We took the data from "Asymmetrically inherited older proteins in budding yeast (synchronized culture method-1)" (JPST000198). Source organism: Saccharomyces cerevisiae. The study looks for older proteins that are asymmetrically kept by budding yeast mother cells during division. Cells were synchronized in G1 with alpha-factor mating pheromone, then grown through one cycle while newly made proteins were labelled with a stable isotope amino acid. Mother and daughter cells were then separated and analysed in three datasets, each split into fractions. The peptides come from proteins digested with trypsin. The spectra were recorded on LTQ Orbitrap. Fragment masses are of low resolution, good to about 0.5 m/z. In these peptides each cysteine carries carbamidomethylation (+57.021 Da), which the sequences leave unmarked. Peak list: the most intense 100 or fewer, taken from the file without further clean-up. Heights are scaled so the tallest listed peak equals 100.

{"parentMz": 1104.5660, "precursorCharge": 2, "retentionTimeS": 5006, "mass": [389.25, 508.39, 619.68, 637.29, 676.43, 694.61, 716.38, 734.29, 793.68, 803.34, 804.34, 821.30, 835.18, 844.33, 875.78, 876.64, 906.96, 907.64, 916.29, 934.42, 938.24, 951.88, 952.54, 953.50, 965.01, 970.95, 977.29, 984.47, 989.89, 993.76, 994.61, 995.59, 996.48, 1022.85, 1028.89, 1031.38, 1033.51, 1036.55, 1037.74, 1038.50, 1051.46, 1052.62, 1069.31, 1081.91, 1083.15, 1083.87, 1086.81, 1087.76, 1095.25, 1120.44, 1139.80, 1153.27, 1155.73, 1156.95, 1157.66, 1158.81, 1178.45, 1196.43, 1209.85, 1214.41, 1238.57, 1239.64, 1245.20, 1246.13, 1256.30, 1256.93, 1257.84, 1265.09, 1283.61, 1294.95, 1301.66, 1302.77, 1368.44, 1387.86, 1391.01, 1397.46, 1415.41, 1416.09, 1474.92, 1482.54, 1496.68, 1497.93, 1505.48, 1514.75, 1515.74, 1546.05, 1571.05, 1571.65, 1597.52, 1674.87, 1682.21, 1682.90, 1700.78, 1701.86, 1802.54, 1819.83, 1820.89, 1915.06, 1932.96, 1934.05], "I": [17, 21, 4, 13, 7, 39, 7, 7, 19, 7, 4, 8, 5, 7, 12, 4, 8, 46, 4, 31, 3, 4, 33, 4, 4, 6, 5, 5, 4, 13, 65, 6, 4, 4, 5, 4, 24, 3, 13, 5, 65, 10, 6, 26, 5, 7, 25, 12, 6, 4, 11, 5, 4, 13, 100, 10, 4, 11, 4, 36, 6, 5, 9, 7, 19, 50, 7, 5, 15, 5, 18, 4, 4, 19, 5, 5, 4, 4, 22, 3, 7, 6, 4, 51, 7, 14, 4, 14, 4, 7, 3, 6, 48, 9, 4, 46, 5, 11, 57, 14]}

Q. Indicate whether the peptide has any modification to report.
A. Yes, modified as follows: a heavy SILAC label on K20.

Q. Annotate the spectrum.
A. 508.39: y4 | 637.29: y5 +E | 793.68: y7 +VG | 907.64: y8 +N | 994.61: y9 +S | 1157.66: y10 +Y | 1256.93: y11 +V | 1387.86: y12 +M | 1474.92: y13 +S | 1546.05: y14 +A | 1674.87: y15 +E | 734.29: b7 | 821.30: b8 +S | 952.54: b9 +M | 1051.46: b10 +V | 1214.41: b11 +Y | 1301.66: b12 +S | 1514.75: b14 +NV | 1571.65: b15 +G | 1700.78: b16 +E | 676.43: y6-H2O | 1139.80: y10-H2O | 716.38: b7-H2O | 803.34: b8-H2O | 934.42: b9-H2O | 1033.51: b10-H2O | 1196.43: b11-H2O | 1283.61: b12-H2O | 1496.68: b14-H2O | 1682.90: b16-H2O | 694.61: y6 or y12(2+) | 804.34: b8-H2O isotope | 953.50: b9 isotope | 995.59: y9 isotope | 1052.62: b10 isotope | 1158.81: y10 isotope | 1257.84: y11 isotope | 1302.77: b12 isotope | 1515.74: b14 isotope | 1701.86: b16 isotope

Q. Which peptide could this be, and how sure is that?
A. IVSAYEASMVYSNVGELIEK(+6)
Confidence: 99%

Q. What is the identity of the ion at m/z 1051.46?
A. The signal at m/z 1051.46 corresponds to b10, namely the first 10 residues (IVSAYEASMV), charge 1+.

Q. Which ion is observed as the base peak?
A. m/z 1157.66 represents y10, namely the last 10 residues (YSNVGELIEK), charge 1+.

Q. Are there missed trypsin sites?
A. It has none.